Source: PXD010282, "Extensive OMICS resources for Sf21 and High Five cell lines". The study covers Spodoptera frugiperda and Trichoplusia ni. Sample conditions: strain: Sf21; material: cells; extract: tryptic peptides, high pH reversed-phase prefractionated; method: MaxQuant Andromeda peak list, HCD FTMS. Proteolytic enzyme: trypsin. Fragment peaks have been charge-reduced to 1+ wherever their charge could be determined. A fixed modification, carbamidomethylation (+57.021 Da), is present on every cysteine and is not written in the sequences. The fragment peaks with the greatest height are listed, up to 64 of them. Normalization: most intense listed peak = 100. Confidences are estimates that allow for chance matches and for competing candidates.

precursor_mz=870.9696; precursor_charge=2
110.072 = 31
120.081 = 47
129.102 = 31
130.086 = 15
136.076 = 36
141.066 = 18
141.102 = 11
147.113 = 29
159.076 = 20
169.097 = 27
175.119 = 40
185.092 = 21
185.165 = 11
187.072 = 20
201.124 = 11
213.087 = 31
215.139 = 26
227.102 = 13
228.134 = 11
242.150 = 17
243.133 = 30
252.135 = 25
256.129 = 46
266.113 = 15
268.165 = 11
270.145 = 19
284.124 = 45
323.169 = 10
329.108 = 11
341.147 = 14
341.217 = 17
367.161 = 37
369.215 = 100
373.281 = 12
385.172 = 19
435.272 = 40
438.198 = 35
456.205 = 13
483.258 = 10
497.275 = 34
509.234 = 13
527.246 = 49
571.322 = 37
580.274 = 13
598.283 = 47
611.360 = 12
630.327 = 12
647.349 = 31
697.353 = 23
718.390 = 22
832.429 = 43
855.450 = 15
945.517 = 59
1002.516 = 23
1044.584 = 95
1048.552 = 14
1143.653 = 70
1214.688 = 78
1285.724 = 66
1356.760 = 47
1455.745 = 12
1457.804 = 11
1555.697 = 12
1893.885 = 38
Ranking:
1) DPATAAAVVLNAPDIFR [0.50]
2) DPATAAAVVLNAPDLFR [0.50]
The sequence fits with Ile and with Leu.
Fragment annotation, taking the likeliest candidate: y1 175.119, y3 435.272, y5 647.349, y6 718.390, y7 832.429, y8 945.517, y9 1044.584, y10 1143.653, y11 1214.688, y12 1285.724, y13 1356.760, y14 1457.804, b2 213.087, b3 284.124, b4 385.172, b5 456.205, b6 527.246, b7 598.283, b8 697.353, y5-NH3 630.327, b3-H2O 266.113, b4-H2O 367.161, b5-H2O 438.198, b6-H2O 509.234, b7-H2O 580.274, a2 185.092, a3 256.129, PA-CO internal 141.102, PA internal 169.097, LN internal 228.134, AAV internal 242.150, PAT-H2O internal 252.135, PAT internal 270.145, AAVV internal 341.217, PATAAA internal 483.258, imm. F 120.081